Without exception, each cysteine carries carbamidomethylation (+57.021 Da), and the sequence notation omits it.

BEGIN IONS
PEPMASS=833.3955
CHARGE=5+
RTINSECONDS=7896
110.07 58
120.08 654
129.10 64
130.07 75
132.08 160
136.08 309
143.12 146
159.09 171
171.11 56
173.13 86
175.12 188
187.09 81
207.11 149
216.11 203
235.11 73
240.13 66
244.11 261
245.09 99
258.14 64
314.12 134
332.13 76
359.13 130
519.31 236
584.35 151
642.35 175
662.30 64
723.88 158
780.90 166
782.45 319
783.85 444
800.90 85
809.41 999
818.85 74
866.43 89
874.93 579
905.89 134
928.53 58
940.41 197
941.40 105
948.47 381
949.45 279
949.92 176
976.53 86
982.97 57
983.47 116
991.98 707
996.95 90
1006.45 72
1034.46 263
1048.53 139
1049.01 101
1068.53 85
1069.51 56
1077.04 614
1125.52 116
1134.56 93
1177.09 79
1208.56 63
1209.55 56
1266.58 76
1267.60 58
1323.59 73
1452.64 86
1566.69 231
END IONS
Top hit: GWN[Deamidated]FTGAHSGHLWNPM[Oxidation]SIGISFMGNYMDRVPTPQAIR - 0.90 / GWN[Deamidated]FTGAHSGHLWNP[Oxidation]MSIGISFMGNYMDRVPTPQAIR - 0.05
Too few site-determining ions to place the modification firmly.
Chemical formula: C186H272N52O52S3
Monoisotopic mass: 4161.9400 Da
Share of listed intensity explained: 83%
Protein: Peptidoglycan recognition protein 1 (PGLYRP1, O75594)
Stretches of unproven order: G1-W2, F4-W13, P15-M16, S17-I18, M27-D28, R29-V30, P31-T32, P33-I36
Assignments (top candidate):
imm. H 110.07
imm. F 120.08
imm. Y 136.08
int IG-CO 143.12
imm. W 159.09
int IG 171.11
y1 175.12
int SF-CO 207.11
a2 216.11
int SF 235.11
int SIG-H2O 240.13
b2 244.11
int SIG 258.14
int PM[Oxidation]S-H2O 314.12
int PM[Oxidation]S 332.13
b3 359.13
y9++ 519.31
y5 584.35
y11++ 642.35
y12++ 723.88
y13++ 780.90
y7 782.45
b14++ 783.85
y14-NH3++ 800.90
y14++ 809.41
y23+++ 866.43
y15++ 874.93
b16++ 905.89
b17-H2O++ 940.41
b9-H2O 941.40
y16++ 948.47
y17-H2O++ 982.97
y17-NH3++ 983.47
y17++ 991.98
b18-H2O++ 996.95
b19++ 1034.46
y18++ 1048.53
y19-NH3++ 1068.53
y19++ 1077.04
b21-H2O++ 1125.52
y21++ 1177.09
b13 1452.64
b14 1566.69

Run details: The sample analysed here came from Homo sapiens. The sample was digested using trypsin. Fragmented by HCD.